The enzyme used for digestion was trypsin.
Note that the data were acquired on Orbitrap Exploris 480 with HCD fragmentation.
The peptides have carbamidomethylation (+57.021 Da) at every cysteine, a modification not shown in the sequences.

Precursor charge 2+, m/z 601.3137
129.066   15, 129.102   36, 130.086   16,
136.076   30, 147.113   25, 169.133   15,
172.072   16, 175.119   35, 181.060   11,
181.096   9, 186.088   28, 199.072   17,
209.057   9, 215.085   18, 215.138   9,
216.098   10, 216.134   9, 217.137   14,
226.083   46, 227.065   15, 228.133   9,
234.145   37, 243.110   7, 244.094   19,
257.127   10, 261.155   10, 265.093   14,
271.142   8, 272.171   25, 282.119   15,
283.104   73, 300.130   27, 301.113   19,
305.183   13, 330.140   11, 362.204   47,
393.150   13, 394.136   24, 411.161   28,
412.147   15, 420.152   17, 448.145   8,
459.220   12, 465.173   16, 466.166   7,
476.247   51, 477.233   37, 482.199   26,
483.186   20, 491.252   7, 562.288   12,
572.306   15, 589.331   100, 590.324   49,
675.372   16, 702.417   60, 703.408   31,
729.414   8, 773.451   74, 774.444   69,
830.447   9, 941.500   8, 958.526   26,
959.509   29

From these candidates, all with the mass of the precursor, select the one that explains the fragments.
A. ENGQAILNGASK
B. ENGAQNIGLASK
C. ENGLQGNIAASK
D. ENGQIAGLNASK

Answer: A

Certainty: confident
Assigned peaks:
- 589.331: y6+
- 773.451: y8+
- 283.104: b3-H2O+
- 702.417: y7+
- 476.247: y5+
- 362.204: y4+
- 226.083: b2-H2O+
- 234.145: y2+
- 129.102: y1-H2O+
- 186.088: int. GQ
- 411.161: b4-H2O+
- 300.130: int. NGQ
- 482.199: b5-H2O+
- 958.526: y10+
- 147.113: y1+
- 483.186: b5-NH3+
- 301.113: b3+
- 244.094: b2+
- 130.086: y1-NH3+
- 172.072: int. NG
- 129.066: int. GA
- 412.147: b4-NH3+
- 227.065: b2-NH3+
- 572.306: y6-NH3+
- 305.183: y3+
- 459.220: y5-NH3+
- 330.140: int. NGAS
- 257.127: int. GQA
- 216.098: a2+
- 216.134: y2-H2O+
- 228.133: int. LN
- 941.500: y10-NH3+
- 243.110: int. NGA